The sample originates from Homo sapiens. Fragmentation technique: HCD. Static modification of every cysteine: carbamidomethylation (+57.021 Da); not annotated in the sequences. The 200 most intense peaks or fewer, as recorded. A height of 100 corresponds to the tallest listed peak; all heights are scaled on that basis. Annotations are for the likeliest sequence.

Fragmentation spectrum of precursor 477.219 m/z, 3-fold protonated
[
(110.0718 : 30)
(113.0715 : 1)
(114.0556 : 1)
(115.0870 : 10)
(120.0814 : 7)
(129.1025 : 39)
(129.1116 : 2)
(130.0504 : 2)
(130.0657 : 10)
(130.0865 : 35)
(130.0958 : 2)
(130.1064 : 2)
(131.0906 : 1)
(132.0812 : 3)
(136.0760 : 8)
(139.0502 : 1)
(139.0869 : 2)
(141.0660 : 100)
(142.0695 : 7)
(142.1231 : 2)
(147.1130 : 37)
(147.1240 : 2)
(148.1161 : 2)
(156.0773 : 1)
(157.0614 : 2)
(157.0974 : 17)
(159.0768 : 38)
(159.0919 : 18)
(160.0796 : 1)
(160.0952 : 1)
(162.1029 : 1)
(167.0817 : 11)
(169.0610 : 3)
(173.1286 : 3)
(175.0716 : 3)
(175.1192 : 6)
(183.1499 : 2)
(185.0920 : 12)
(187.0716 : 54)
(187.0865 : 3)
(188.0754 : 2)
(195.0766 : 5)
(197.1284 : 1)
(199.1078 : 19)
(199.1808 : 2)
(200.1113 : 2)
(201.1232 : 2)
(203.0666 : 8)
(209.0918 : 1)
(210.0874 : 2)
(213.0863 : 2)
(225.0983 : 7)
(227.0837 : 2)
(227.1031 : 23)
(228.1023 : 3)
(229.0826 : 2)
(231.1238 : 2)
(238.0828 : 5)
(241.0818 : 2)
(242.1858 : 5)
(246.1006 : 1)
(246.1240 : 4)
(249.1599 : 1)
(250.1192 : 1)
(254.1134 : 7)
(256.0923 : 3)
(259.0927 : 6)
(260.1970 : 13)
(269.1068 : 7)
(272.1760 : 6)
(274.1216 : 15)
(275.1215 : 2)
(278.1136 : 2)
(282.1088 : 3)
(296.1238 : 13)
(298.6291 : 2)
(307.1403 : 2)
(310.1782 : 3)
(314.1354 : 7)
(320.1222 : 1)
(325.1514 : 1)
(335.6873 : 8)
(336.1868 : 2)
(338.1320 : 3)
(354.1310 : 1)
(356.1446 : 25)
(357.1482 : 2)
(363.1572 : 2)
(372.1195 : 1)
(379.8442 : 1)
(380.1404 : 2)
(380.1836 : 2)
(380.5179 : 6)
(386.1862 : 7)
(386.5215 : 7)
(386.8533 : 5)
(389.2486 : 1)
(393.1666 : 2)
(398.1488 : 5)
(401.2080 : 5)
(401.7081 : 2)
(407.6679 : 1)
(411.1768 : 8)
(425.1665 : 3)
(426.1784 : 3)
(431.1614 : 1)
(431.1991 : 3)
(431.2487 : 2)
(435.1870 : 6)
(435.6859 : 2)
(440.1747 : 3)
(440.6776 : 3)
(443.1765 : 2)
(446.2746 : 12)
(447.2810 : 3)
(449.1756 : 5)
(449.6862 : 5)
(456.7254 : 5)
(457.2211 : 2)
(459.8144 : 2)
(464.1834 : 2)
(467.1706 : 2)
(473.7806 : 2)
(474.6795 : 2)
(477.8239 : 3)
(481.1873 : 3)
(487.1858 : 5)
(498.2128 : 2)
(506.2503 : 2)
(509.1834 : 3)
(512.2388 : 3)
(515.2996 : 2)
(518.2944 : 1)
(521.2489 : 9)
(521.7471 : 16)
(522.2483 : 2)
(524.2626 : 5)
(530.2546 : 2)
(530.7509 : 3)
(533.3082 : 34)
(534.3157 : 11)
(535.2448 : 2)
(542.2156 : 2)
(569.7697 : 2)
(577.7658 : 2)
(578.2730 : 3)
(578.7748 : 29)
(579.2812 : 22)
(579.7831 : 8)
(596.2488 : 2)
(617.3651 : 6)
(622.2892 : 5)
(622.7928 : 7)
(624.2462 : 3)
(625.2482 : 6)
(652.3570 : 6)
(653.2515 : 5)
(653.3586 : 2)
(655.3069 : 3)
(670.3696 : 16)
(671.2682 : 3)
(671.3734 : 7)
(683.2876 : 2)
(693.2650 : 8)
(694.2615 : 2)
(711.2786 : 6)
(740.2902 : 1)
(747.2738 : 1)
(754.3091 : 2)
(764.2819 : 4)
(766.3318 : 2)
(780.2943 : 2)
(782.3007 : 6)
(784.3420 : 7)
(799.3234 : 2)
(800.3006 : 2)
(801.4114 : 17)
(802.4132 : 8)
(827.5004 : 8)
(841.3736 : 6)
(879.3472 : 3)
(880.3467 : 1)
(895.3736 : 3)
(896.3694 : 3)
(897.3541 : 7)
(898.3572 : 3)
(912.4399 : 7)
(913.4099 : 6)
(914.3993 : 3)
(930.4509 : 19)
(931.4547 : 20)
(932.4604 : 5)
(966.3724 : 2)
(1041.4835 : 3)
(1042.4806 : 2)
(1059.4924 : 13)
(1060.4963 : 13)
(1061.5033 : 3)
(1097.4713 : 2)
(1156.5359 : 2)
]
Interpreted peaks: [(147.1130, "y1 +K"), (260.1970, "y2 +I"), (446.2746, "y3 +W"), (533.3082, "y4 +S"), (670.3696, "y5 +H"), (335.6873, "y5 2+"), (801.4114, "y6 +M"), (401.2080, "y6 2+"), (930.4509, "y7 +E"), (1059.4924, "y8 +E"), (530.2546, "y8 2+"), (1156.5359, "y9 +P"), (578.7748, "y9 2+"), (386.1862, "y9 3+"), (622.2892, "y10 2+ +S"), (187.0716, "b2 +AD"), (449.1756, "b8 2+"), (129.1025, "y1-H2O"), (130.0865, "y1-NH3"), (242.1858, "y2-H2O"), (515.2996, "y4-H2O"), (652.3570, "y5-H2O"), (912.4399, "y7-H2O"), (456.7254, "y7-H2O 2+"), (1041.4835, "y8-H2O"), (521.2489, "y8-H2O 2+"), (569.7697, "y9-H2O 2+"), (169.0610, "b2-H2O"), (256.0923, "b3-H2O"), (159.0768, "a2"), (157.0974, "internal SP-CO"), (167.0817, "internal SP-H2O"), (175.0716, "internal DS-CO"), (185.0920, "internal SP"), (199.1078, "internal PE-CO"), (203.0666, "internal DS"), (209.0918, "internal PE-H2O"), (225.0983, "internal HS"), (227.1031, "internal PE"), (241.0818, "internal EE-H2O"), (259.0927, "internal EE"), (269.1068, "internal MH"), (296.1238, "internal SPE-H2O"), (314.1354, "internal SPE"), (338.1320, "internal PEE-H2O"), (356.1446, "internal PEE"), (380.1404, "internal EMH-H2O"), (393.1666, "internal HSW-H2O"), (398.1488, "internal EMH"), (411.1768, "internal HSW"), (443.1765, "internal SPEE"), (487.1858, "internal PEEM"), (524.2626, "internal HSWI"), (542.2156, "internal MHSW"), (624.2462, "internal PEEMH"), (711.2786, "internal PEEMHS"), (110.0718, "imm. H"), (159.0919, "imm. W"), (131.0906, "y1-NH3 iso1"), (148.1161, "y1 iso1"), (160.0796, "a2 iso1"), (160.0952, "imm. W iso1"), (188.0754, "b2 iso1"), (200.1113, "internal PE-CO iso1"), (336.1868, "y5 2+ iso1"), (357.1482, "internal PEE iso1"), (386.5215, "y9 3+ iso1"), (386.8533, "y9 3+ iso2"), (401.7081, "y6 2+ iso1"), (447.2810, "y3 iso1"), (534.3157, "y4 iso1"), (579.2812, "y9 2+ iso1"), (579.7831, "y9 2+ iso2"), (622.7928, "y10 2+ iso1"), (653.3586, "y5-H2O iso1"), (671.3734, "y5 iso1"), (802.4132, "y6 iso1"), (931.4547, "y7 iso1"), (932.4604, "y7 iso2"), (1042.4806, "y8-H2O iso1"), (1060.4963, "y8 iso1"), (1061.5033, "y8 iso2")]
Top hit: ADSPEEMHSWIK
Estimated probability: 99%
Modified residues: none
Bonds covered: 10 of 11
From protein: Pleckstrin homology domain-containing family A member 1 (PLEKHA1, Q9HB21)
Location: 271-282
Taxon: Homo sapiens
Stretches of unproven order: A1-D2